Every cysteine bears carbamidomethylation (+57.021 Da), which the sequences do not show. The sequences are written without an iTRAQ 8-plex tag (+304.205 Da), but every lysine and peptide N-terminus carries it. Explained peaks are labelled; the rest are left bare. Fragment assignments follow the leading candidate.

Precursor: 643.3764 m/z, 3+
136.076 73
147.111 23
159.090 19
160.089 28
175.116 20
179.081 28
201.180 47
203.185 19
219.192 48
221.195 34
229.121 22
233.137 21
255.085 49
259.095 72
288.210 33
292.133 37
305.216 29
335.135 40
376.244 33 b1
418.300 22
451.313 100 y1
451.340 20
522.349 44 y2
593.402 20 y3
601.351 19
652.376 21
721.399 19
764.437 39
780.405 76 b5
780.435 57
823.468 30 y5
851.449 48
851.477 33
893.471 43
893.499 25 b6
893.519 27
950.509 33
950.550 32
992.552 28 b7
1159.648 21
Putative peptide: AFGAELVLTEAAK, 0.99
PTMs: only the fixed ones; Share of listed intensity explained: 25%; Bonds covered: 8 of 12; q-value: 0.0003; Order not fixed by the main ion series: F2-E5, T9-E10

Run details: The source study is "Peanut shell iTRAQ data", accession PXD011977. The sample originates from Arachis hypogaea. Recorded for this sample: run type: fraction series; material: shell; extract: high-pH reversed-phase peptide fraction; itraq channels: mixed treatment conditions. Proteins were digested with trypsin. Spectrometer: TripleTOF 5600.